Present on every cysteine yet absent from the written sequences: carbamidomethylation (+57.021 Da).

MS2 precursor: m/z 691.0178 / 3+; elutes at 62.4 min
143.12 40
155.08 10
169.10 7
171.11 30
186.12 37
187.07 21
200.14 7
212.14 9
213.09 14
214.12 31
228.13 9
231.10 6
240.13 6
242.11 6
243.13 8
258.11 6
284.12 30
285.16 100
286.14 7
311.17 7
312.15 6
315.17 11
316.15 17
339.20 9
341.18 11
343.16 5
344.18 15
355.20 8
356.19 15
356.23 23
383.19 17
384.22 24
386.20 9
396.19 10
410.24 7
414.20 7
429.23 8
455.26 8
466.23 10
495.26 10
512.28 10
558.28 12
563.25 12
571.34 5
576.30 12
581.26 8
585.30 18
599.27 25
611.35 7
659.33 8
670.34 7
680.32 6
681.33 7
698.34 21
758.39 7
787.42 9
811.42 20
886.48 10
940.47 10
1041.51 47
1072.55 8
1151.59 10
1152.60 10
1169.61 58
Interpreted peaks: -
ID: no confident match
Precursor neutral mass: 2070.032 Da

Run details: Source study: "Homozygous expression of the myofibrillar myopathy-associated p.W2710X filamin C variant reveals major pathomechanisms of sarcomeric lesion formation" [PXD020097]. The sample comes from Mus musculus. Sample conditions: material: soleus muscle fiber sarcoplasm, laser-microdissected; extract: tryptic digest. The digest was prepared with trypsin. Source instrument: Q Exactive.